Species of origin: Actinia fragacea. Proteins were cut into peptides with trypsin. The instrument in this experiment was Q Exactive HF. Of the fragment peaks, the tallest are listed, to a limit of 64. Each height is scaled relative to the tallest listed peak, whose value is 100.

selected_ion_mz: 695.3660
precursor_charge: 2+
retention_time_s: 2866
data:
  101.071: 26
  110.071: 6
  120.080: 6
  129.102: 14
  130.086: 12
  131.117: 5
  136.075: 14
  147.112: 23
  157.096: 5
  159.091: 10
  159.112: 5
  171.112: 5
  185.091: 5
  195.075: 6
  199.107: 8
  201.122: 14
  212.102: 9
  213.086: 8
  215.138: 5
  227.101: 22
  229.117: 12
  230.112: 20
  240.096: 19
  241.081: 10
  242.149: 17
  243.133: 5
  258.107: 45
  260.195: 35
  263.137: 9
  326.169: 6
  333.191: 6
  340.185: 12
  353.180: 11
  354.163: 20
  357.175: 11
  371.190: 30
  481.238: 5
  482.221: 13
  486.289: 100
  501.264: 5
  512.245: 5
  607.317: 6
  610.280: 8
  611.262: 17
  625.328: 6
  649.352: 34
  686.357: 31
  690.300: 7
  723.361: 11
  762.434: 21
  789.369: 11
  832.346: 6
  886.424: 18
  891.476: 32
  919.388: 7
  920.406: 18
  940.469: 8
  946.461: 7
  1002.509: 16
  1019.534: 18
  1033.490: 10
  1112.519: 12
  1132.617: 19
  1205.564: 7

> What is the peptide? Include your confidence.
QELQELYPEIK 99%

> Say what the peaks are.
147.112: y1, 260.195: y2, 486.289: y4, 649.352: y5, 762.434: y6, 891.476: y7, 1019.534: y8, 1132.617: y9, 258.107: b2, 371.190: b3, 129.102: y1-H2O, 130.086: y1-NH3, 1002.509: y8-NH3, 501.264: y8-H2O^2, 240.096: b2-H2O, 241.081: b2-NH3, 353.180: b3-H2O, 354.163: b3-NH3, 481.238: b4-H2O, 482.221: b4-NH3, 610.280: b5-H2O, 611.262: b5-NH3, 723.361: b6-H2O, 886.424: b7-H2O, 1112.519: b9-H2O, 101.071: a1, 230.112: a2, 686.357: precursor-H2O^2, 199.107: int. PE-CO, 215.138: int. EL-CO, 227.101: int. PE, 242.149: int. LQ, 243.133: int. EL, 340.185: int. PEI, 136.075: imm. Y

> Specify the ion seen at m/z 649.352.
The peak at m/z 649.352 belongs to y5, i.e. the last 5 residues (YPEIK), charge 1+.

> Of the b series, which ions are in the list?
b2 and b3.